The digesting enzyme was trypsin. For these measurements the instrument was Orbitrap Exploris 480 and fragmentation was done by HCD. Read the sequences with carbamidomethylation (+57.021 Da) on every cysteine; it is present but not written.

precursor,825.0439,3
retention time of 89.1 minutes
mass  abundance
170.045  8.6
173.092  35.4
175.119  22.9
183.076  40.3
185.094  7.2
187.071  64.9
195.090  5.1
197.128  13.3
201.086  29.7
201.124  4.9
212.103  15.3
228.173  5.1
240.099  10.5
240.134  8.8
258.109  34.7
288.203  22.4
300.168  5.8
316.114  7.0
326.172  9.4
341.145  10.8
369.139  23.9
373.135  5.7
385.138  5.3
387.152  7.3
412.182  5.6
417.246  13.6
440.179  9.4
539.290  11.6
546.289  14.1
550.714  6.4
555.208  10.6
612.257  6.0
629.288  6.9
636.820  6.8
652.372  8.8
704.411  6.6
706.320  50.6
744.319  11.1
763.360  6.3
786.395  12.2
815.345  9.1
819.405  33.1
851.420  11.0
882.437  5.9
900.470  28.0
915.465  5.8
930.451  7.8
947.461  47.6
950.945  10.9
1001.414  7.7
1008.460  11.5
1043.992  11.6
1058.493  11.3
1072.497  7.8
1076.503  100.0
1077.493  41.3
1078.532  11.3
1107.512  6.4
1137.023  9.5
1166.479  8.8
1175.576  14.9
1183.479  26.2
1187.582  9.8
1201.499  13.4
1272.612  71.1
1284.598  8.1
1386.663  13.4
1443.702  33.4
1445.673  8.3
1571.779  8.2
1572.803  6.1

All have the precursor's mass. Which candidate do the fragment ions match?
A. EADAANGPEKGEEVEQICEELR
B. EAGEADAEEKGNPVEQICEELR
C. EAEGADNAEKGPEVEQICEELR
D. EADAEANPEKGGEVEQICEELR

Selected: B, EAGEADAEEKGNPVEQICEELR.

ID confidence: near certain
Peak assignments:
173.09  a2
175.12  y1
183.08  b2-H2O
187.07  internal-GE
197.13  internal-PV
201.09  b2
212.10  internal-NP
240.10  b3-H2O
258.11  b3
288.20  y2
300.17  internal-KGN
316.11  internal-EAD
326.17  internal-PVE
369.14  b4-H2O
373.14  internal-GEAD
387.15  b4
417.25  y3
440.18  b5-H2O
546.29  y4
555.21  b6-H2O
636.82  y10 2+
706.32  y5
786.40  y13 2+
819.41  y6
947.46  y7
1008.46  y17 2+
1043.99  y18 2+
1058.49  y8-H2O
1076.50  y8
1137.02  y20 2+
1175.58  y9
1183.48  b12-H2O
1201.50  b12
1272.61  y10
1386.66  y11
1443.70  y12
1571.78  y13